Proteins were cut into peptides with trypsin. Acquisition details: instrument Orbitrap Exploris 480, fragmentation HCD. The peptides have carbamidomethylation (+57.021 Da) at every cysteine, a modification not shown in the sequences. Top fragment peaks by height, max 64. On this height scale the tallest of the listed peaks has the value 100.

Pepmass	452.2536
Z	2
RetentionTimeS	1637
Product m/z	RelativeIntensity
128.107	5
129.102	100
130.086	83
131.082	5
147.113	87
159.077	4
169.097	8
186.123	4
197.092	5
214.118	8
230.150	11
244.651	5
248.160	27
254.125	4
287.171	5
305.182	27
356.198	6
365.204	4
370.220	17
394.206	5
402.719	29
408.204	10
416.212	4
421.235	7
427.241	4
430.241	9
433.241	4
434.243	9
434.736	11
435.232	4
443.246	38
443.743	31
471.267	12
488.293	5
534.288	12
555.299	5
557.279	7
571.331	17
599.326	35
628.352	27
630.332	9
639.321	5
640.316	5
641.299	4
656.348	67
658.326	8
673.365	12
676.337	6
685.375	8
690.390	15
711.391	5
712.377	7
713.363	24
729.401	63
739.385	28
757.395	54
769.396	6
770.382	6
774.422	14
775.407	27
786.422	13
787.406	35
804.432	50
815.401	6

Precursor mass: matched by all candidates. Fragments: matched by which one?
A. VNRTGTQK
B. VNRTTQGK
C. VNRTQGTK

Pick C, VNRTQGTK. The matched b and y ions number 10 for A, 10 for B and 14 for C.

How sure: 0.99
Peak labels: 129.102 = y1-H2O, 147.113 = y1, 130.086 = y1-NH3, 656.348 = b6, 729.401 = a7, 757.395 = b7, 804.432 = y7, 443.246 = p-H2O++, 599.326 = b5, 787.406 = y7-NH3, 443.743 = p-NH3++, 402.719 = y7++, 739.385 = b7-H2O, 628.352 = a6, 248.160 = y2, 305.182 = y3, 571.331 = a5, 370.220 = b3, 690.390 = y6, 786.422 = y7-H2O, 471.267 = b4, 534.288 = y5, 673.365 = y6-NH3, 230.150 = y2-H2O, 214.118 = b2, 639.321 = b6-NH3, 197.092 = b2-NH3, 131.082 = internal GT-CO, 287.171 = y3-H2O, 394.206 = y7-NH3++, 433.241 = y4, 159.077 = internal GT, 186.123 = a2, 416.212 = y4-NH3